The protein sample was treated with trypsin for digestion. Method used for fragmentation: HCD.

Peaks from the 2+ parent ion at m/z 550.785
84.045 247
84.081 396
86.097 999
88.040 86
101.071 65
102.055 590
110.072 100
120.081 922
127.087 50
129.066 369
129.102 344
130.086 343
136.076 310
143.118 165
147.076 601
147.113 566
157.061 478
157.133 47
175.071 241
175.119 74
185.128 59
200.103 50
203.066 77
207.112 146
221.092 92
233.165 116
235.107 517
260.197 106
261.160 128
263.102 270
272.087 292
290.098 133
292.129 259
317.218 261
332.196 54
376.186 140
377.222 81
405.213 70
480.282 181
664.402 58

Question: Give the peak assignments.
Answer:
m/z 147.11: y1+
m/z 260.20: y2+
m/z 317.22: y3+
m/z 480.28: y4+
m/z 664.40: y6+
m/z 175.07: b2+
m/z 290.10: b3+
m/z 129.10: y1-H2O+
m/z 130.09: y1-NH3+
m/z 157.06: b2-H2O+
m/z 272.09: b3-H2O+
m/z 147.08: a2+
m/z 157.13: int(LA-CO)
m/z 185.13: int(LA)
m/z 203.07: int(SD)
m/z 207.11: int(AY-CO)
m/z 221.09: int(YG)
m/z 233.17: int(FL-CO)
m/z 235.11: int(AY)
m/z 261.16: int(FL)
m/z 263.10: int(DF)
m/z 292.13: int(AYG)
m/z 332.20: int(FLA)
m/z 376.19: int(DFL)
m/z 405.21: int(LAYG)
m/z 84.08: Imm-K-NH3
m/z 86.10: Imm-L/I
m/z 88.04: Imm-D
m/z 120.08: Imm-F
m/z 136.08: Imm-Y

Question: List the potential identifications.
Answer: SSDFLAYGIK
Match confidence: 0.99